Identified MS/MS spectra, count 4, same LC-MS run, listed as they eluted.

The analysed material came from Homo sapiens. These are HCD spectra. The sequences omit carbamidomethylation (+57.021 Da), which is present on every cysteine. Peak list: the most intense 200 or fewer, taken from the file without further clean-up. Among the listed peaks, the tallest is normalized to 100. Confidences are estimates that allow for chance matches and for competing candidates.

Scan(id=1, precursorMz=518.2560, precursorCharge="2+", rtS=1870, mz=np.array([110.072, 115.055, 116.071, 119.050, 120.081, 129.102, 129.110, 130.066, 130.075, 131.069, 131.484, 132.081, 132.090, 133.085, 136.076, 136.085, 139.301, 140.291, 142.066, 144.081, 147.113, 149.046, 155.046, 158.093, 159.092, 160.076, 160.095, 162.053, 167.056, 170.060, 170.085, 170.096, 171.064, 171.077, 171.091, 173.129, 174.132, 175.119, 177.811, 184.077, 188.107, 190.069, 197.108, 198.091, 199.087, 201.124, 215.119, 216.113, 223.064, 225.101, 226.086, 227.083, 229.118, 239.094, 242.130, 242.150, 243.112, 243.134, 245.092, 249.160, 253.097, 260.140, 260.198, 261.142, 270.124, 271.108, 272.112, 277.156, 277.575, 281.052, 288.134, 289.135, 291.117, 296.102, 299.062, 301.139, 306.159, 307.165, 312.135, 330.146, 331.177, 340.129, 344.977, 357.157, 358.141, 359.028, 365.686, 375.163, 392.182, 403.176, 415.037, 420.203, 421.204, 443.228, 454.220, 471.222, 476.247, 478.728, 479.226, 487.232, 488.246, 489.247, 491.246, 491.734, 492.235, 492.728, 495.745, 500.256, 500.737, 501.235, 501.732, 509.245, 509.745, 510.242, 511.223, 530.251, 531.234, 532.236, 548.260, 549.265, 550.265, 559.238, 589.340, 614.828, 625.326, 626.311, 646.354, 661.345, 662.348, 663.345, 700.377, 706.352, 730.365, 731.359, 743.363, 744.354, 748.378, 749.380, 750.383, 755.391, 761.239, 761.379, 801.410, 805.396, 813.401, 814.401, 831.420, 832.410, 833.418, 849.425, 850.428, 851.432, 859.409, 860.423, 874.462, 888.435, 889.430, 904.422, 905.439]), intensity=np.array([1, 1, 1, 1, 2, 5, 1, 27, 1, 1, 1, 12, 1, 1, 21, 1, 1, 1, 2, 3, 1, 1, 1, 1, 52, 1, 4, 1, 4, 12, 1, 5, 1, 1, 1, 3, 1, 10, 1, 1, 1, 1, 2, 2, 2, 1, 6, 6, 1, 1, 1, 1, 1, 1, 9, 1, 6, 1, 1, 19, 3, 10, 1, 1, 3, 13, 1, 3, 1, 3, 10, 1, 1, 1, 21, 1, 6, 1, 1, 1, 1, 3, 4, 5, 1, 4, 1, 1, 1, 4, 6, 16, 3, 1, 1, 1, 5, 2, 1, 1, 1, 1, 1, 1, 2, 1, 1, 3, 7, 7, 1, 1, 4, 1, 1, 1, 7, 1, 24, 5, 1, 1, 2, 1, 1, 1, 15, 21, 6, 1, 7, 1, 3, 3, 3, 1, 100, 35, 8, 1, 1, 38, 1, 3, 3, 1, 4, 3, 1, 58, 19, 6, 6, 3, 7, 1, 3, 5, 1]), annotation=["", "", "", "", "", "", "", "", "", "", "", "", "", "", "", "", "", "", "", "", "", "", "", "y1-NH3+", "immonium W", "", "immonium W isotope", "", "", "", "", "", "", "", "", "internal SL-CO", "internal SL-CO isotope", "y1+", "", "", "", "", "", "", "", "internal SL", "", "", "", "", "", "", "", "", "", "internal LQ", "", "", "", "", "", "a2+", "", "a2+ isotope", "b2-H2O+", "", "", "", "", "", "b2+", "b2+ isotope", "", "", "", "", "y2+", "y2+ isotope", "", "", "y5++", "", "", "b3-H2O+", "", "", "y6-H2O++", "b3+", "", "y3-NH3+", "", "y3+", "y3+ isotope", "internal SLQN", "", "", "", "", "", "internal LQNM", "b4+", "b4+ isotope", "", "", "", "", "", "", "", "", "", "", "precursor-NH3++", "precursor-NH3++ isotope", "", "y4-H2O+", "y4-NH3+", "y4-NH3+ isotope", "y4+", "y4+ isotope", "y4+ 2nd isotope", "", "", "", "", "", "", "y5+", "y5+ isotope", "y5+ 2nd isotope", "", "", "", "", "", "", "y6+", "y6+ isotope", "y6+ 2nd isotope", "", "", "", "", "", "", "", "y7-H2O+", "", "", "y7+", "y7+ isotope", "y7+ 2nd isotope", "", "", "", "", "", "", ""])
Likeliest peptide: WTSLQNMR [0.99]
Chemical formula: C44H70N14O13S

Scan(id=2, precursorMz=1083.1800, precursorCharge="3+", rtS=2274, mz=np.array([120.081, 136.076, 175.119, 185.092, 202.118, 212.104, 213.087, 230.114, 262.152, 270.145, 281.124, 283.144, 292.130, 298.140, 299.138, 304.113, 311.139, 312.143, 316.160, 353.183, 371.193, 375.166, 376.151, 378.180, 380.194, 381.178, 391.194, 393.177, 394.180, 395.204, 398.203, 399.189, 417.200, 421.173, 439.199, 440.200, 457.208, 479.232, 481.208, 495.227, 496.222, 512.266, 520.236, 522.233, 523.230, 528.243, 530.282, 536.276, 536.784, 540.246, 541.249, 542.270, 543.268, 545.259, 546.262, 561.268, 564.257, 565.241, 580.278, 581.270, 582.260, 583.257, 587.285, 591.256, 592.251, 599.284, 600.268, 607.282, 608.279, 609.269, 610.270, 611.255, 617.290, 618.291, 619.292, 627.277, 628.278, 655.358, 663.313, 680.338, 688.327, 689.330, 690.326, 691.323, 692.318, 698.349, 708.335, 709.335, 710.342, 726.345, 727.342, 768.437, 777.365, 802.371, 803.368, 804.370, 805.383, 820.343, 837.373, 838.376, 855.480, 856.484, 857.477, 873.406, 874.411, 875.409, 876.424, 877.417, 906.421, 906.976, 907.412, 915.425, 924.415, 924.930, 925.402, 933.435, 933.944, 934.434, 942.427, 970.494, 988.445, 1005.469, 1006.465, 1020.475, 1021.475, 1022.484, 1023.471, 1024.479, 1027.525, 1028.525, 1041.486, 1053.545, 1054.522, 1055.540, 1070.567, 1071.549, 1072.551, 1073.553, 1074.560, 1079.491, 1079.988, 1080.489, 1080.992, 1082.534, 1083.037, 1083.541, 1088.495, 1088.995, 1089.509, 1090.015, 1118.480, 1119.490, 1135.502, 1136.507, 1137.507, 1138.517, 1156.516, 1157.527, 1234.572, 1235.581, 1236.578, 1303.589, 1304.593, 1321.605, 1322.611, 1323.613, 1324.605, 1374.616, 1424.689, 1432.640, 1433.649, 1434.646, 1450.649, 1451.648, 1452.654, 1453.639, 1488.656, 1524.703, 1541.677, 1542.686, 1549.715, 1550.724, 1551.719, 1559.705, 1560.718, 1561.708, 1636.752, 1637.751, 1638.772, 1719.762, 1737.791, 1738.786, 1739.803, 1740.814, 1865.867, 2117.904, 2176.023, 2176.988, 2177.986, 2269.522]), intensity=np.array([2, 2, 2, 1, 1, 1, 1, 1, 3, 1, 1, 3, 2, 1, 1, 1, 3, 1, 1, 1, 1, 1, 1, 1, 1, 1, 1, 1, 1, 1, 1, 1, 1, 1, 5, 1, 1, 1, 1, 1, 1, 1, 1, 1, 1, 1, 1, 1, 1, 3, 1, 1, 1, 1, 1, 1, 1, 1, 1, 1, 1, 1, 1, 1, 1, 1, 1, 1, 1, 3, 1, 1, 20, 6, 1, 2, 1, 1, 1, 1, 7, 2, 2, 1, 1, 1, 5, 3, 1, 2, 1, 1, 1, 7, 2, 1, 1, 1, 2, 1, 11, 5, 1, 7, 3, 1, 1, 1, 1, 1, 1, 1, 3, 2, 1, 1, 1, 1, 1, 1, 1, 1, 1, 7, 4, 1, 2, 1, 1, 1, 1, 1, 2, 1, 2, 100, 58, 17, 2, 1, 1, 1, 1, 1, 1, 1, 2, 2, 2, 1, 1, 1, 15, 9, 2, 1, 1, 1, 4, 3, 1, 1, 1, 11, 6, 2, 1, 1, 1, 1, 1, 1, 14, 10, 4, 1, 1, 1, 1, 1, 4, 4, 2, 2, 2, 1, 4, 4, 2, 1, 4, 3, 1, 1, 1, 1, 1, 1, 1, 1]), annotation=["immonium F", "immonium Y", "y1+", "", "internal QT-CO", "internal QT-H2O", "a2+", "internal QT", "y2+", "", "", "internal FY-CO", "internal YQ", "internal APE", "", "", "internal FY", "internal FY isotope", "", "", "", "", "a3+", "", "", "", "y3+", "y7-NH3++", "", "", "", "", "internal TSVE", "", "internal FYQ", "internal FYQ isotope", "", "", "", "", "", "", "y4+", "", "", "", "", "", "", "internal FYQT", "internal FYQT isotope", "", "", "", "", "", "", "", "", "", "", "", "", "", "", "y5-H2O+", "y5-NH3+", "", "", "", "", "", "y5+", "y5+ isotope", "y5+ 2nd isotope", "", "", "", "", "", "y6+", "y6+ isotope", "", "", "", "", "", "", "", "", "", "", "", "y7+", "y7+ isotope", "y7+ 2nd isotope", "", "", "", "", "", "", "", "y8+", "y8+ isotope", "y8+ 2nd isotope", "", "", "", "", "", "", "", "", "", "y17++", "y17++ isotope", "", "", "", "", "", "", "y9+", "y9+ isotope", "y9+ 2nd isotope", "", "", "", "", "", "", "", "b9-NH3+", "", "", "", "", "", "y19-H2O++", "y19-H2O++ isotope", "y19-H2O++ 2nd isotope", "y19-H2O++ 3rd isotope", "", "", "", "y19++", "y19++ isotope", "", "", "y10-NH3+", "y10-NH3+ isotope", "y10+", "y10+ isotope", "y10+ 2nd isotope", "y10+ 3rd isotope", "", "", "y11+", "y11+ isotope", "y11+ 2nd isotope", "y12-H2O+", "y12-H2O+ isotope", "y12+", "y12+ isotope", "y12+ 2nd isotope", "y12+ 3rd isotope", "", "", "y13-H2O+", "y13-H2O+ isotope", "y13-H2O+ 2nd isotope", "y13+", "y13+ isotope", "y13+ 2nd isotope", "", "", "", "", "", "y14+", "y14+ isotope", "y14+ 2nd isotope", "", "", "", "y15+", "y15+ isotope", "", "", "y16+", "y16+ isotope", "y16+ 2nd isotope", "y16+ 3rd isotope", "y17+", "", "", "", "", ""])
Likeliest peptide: [-17.0265]-QEYLDAIKKFYQTSVESVDFANAPEESR [0.90]
Chemical formula: C145H215N35O50
From protein: Serpin B3 (SERPINB3, P29508)
Position in protein: 117-144

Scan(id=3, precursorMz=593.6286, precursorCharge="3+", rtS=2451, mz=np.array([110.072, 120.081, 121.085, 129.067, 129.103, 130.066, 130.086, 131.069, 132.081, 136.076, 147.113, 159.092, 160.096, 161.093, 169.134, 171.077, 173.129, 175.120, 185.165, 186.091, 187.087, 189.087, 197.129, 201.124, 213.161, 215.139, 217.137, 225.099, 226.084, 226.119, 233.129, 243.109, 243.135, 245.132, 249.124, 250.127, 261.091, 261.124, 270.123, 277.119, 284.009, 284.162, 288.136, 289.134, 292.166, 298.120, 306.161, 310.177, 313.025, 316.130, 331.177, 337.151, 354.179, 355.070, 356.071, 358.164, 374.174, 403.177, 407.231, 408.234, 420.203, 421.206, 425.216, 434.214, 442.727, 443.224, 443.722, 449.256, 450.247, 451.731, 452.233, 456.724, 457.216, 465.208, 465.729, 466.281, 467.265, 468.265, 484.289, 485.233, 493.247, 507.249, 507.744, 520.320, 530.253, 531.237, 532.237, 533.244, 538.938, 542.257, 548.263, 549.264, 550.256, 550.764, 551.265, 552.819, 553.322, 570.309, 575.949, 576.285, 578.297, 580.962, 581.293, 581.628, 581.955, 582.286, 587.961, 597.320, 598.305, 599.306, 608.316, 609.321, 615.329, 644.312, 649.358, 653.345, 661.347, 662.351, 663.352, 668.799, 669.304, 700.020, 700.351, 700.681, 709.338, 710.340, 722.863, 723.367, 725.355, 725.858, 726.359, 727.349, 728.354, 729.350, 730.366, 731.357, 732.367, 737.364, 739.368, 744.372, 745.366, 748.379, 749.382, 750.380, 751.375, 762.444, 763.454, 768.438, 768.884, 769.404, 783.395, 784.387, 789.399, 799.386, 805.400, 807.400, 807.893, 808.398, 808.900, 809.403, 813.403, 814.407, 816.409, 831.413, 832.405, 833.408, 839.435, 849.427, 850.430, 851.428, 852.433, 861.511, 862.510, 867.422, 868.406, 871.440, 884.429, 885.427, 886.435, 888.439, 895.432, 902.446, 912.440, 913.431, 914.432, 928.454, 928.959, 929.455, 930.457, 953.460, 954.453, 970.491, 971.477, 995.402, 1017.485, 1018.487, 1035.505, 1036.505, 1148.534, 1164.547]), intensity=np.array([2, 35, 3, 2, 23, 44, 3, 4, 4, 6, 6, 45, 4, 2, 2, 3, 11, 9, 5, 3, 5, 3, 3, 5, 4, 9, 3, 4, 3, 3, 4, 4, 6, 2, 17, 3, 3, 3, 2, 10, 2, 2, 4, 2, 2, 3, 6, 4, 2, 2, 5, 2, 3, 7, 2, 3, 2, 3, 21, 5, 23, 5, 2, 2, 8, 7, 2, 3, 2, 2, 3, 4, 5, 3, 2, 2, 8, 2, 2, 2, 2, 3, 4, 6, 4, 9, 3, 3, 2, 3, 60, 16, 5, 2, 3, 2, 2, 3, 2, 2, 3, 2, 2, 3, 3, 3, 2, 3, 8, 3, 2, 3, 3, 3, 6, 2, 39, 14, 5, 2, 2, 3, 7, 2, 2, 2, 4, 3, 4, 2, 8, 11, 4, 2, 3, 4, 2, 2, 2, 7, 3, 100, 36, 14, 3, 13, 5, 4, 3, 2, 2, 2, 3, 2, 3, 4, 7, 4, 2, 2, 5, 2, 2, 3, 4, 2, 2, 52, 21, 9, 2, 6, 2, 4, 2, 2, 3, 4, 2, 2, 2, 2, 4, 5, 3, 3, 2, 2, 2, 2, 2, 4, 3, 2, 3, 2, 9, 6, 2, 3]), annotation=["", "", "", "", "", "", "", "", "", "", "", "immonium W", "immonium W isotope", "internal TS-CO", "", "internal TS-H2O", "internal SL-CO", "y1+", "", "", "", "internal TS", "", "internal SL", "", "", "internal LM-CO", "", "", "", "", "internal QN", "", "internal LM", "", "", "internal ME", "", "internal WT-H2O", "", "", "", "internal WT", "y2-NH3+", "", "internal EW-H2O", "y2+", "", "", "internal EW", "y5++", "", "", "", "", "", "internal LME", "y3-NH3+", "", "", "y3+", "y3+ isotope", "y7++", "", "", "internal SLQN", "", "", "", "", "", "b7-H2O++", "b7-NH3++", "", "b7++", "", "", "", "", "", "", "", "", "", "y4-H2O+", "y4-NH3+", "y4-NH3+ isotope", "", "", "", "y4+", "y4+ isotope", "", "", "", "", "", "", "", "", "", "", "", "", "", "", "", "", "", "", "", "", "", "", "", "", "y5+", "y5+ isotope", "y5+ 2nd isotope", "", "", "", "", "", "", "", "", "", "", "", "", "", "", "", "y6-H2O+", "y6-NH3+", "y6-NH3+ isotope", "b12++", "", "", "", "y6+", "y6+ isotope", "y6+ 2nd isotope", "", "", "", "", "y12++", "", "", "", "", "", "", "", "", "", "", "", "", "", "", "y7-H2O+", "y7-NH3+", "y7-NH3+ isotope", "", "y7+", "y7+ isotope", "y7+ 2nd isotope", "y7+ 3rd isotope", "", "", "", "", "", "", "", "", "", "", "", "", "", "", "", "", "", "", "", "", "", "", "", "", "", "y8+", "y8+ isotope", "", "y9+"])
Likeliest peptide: [+42.0106]-AEKLMEWTSLQNMR [0.90]
Chemical formula: C76H123N21O24S2

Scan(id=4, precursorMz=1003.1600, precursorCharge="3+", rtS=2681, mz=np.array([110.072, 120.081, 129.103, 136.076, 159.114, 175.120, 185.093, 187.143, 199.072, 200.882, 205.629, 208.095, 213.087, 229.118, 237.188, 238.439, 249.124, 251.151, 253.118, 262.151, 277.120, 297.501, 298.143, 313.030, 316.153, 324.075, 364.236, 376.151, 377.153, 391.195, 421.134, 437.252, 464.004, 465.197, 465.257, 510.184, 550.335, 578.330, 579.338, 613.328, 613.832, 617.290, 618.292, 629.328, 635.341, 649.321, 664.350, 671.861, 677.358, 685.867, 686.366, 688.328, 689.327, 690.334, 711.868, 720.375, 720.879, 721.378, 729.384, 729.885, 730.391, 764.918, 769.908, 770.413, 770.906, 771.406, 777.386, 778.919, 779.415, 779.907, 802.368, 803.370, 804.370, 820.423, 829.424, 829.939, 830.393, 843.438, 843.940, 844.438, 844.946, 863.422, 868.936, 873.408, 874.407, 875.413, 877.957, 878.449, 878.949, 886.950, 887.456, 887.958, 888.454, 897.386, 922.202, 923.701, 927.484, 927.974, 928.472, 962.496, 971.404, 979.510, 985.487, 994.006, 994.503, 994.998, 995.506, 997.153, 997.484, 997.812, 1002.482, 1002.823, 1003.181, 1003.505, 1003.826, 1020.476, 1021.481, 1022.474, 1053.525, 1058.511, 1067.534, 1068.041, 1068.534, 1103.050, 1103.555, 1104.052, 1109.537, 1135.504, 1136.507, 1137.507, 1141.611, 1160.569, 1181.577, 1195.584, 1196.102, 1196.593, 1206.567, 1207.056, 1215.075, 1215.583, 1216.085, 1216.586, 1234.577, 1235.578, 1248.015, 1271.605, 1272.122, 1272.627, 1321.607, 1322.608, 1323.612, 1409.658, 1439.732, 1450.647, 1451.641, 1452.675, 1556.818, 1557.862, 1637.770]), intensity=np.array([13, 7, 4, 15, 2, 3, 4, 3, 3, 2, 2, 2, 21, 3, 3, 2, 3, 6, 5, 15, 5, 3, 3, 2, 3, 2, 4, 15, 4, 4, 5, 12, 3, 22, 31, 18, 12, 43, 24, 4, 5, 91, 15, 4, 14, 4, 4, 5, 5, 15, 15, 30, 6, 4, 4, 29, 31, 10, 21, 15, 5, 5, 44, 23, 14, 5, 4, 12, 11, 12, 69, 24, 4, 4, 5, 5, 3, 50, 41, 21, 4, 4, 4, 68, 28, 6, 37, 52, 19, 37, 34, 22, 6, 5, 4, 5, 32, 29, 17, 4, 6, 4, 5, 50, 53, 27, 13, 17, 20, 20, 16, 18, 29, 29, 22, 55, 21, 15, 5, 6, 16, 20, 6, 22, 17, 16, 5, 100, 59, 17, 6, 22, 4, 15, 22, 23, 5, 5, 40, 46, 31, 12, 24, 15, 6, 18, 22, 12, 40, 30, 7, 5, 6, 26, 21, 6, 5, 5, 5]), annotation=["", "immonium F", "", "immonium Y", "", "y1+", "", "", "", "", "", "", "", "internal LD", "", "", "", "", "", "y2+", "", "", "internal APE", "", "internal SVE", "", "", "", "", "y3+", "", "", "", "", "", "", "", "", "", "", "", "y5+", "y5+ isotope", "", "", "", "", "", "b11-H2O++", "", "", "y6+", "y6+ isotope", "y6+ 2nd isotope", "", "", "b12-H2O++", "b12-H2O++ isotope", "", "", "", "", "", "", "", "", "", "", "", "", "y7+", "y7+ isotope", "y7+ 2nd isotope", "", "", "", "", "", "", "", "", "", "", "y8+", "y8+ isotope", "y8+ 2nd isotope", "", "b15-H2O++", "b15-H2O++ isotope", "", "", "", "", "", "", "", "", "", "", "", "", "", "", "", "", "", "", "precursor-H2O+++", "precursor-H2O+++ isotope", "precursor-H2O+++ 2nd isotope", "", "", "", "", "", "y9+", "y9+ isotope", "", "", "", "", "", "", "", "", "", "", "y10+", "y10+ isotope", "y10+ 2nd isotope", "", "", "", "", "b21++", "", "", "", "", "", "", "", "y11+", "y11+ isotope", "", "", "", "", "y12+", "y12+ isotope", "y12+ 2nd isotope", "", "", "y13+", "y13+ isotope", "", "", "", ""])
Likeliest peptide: YLDAIKKFYQTSVESVDFANAPEESR [0.90]
Chemical formula: C135H203N33O45
From protein: Serpin B3 (SERPINB3, P29508)
Position in protein: 119-144